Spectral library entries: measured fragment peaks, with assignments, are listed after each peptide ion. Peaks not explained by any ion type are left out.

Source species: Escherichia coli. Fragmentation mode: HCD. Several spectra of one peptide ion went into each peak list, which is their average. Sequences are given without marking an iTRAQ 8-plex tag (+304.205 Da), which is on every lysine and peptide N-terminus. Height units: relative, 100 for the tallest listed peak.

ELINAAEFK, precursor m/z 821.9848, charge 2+
- 434.254 100 = b1
- 451.319 94 = y1
- 305.211 56 = intact tag
- 547.341 52 = b2
- 660.424 30 = b3
- 519.343 19 = a2
- 1045.562 19 = b7
- 774.461 18 = b4
- 916.533 17 = b6
- 845.497 16 = b5
Confidence: very strong, 99%

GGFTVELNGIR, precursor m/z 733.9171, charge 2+
- 175.120 100 = y1
- 362.234 41 = b1
- 572.356 40 = y5
- 305.212 30 = intact tag
- 895.488 29 = b6
- 158.094 24 = y1-NH3
- 1105.612 23 = y10
- 419.255 20 = b2
- 901.520 17 = y8
- 667.375 17 = b4
- 766.443 16 = b5
- 566.326 16 = b3
- 538.331 15 = a3
- 442.243 15 = y4-NH3
Confidence: very strong, 99%

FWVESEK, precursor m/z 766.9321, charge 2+
- 452.278 100 = b1
- 638.360 39 = b2
- 451.320 37 = y1
- 305.210 34 = intact tag
- 424.285 30 = a1
- 1081.583 27 = y6
- 737.428 24 = b3
- 667.392 24 = y3
- 796.435 23 = y4
- 895.504 22 = y5
- 1082.572 21 = y6 13C
- 610.365 21 = a2
- 866.471 18 = b4
- 159.092 15 = Imm-W
- 580.360 11 = y2
- 778.421 8 = y4-H2O
- 709.436 7 = a3
Confidence: very strong, 99%

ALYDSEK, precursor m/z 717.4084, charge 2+
- 376.249 100 = b1
- 489.335 41 = b2
- 305.212 32 = intact tag
- 451.319 32 = y1
- 767.426 27 = b4
- 667.397 27 = y3
- 652.401 14 = b3
- 945.485 13 = y5
- 1058.570 12 = y6
Confidence: very strong, 99%